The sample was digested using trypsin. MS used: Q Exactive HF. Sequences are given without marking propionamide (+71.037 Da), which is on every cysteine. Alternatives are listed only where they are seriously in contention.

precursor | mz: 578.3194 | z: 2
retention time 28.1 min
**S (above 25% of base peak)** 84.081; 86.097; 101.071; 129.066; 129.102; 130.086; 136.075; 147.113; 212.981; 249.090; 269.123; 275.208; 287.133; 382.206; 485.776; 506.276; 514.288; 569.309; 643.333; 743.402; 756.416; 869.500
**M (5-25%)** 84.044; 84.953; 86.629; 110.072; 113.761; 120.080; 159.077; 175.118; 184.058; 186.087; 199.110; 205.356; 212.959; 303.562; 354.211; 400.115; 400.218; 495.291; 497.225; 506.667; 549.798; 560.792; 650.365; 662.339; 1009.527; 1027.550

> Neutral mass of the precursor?
1154.624 Da, obtained as 2 × (m/z − 1.00728).

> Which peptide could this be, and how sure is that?
#1 GAGTLLHGCKK (confidence 0.99)

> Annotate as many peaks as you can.
84.081 [imm. K-NH3], 86.097 [imm. L/I], 101.071 [a2], 110.072 [imm. H], 129.066 [b2], 129.102 [y1-H2O], 130.086 [y1-NH3], 147.113 [y1], 159.077 [internal-GT], 186.087 [b3], 269.123 [b4-H2O], 275.208 [y2], 287.133 [b4], 382.206 [b5-H2O], 400.218 [b5], 485.776 [y8 2+], 495.291 [b6-H2O], 497.225 [internal-HGCK], 506.276 [y4], 514.288 [y9 2+], 549.798 [y10 2+], 569.309 [p-H2O 2+], 643.333 [y5], 650.365 [b7], 756.416 [y6], 869.500 [y7], 1009.527 [b10]

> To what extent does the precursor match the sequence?
Against the calculated m/z of 578.3188, the error is +1.1 ppm.

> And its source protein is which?
Cytosolic non-specific dipeptidase (CNDP2, Q3ZC84), residues 292 to 302.